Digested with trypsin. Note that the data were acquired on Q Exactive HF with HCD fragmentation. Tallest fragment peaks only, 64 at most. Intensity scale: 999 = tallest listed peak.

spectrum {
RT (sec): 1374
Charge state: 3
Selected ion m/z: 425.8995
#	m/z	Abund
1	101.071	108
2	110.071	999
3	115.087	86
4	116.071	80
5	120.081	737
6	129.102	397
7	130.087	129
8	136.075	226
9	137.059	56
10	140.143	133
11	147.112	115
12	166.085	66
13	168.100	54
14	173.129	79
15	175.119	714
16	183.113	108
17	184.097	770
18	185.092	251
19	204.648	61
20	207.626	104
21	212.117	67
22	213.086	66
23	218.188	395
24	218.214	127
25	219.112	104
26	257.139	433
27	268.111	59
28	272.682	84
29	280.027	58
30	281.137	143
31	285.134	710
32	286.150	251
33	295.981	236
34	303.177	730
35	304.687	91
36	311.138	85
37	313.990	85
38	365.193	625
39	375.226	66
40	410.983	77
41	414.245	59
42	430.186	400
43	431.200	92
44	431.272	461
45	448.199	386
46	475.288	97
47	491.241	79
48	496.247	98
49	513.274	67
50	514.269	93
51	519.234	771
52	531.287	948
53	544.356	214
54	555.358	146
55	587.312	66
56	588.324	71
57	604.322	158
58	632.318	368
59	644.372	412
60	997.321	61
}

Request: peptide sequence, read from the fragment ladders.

A precursor at m/z 425.8995 with charge 3+ means a neutral mass of 1274.677 Da.

y series read C-terminus first; origin at water plus a proton (19.018):
y1 175.119: +156.101 = R
y2 303.177: +128.058 = Q
y 531.287: +228.110 = a gap that fits D + L/I, or E + V, or M + P (order open)
y 644.372: +113.085 = L/I
The last y ion falls 631.31 short of MH+, which corresponds to residues not identified by this step

b ladder from the N-terminus, baseline proton = 1.007:
b2 285.134: +284.127 = a gap that fits F + H (order open)
b3 448.199: +163.065 = Y
b4 519.234: +71.035 = A
b5 632.318: +113.084 = L/I

Result: <gap 284.127>YALL<gap 228.110>QR, incomplete where a mass is shown. Leu and Ile weigh the same, so both are written L.

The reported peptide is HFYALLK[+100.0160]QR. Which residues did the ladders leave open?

Gap 284.127 -> HF (284.127)
Gap 228.110 -> K[+100.0160] (228.111)
The whole peptide comes to 1274.677 Da, against 1274.677 measured.

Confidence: secure
Peak identities:
Imm-Q: 101.071
Imm-H: 110.071
Imm-F: 120.081
Imm-Y: 136.075
y1: 175.119
a2: 257.139
b2: 285.134
y2-NH3: 286.150
y2: 303.177
int FY: 311.138
b3-H2O: 430.186
b3: 448.199
a4: 491.241
y3-H2O: 513.274
b4: 519.234
y3: 531.287
a5: 604.322
b5: 632.318
y4: 644.372